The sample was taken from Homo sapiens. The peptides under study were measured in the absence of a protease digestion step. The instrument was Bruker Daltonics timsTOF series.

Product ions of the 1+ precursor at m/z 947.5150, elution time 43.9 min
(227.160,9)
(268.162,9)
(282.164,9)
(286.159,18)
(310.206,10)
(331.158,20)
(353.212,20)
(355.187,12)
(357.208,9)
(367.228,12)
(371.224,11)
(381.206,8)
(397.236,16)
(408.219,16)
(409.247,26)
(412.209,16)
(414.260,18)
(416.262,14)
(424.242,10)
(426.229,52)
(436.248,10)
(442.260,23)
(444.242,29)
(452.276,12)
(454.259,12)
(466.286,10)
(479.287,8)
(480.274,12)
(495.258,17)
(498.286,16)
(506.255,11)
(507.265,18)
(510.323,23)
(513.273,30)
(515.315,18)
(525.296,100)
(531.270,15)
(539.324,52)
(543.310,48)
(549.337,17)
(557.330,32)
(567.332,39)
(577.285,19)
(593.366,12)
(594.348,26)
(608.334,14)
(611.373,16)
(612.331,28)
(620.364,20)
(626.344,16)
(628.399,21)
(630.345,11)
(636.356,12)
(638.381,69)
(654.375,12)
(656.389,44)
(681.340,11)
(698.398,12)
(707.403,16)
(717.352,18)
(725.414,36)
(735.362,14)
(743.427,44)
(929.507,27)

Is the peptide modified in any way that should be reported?
No modifications to list.

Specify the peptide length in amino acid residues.
9 residues.

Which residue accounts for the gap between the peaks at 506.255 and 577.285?
The spacing comes out at 71.030. That corresponds to alanine (A), residue mass 71.037.

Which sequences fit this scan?
LVSAATLSW, probability 0.99

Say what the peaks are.
331.158: internal SAAT | 353.212: b4-H2O | 357.208: internal AATL | 371.224: b4 | 414.260: a5 | 424.242: b5-H2O | 442.260: b5 | 506.255: y4 | 515.315: a6 | 525.296: b6-H2O | 543.310: b6 | 577.285: y5 | 628.399: a7 | 638.381: b7-H2O | 656.389: b7 | 717.352: y7-H2O | 725.414: b8-H2O | 735.362: y7 | 743.427: b8 | 929.507: precursor-H2O

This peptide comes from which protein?
Transmembrane protein 151A (TMEM151A, Q8N4L1), residues 290 to 298.

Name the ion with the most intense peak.
The signal at m/z 525.296 corresponds to b6-H2O, namely the first 6 residues (LVSAAT), charge 1+ after loss of water.

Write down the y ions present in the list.
y4, y5 and y7.

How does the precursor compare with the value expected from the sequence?
Theory gives m/z 947.5197; the error is then -4.9 ppm.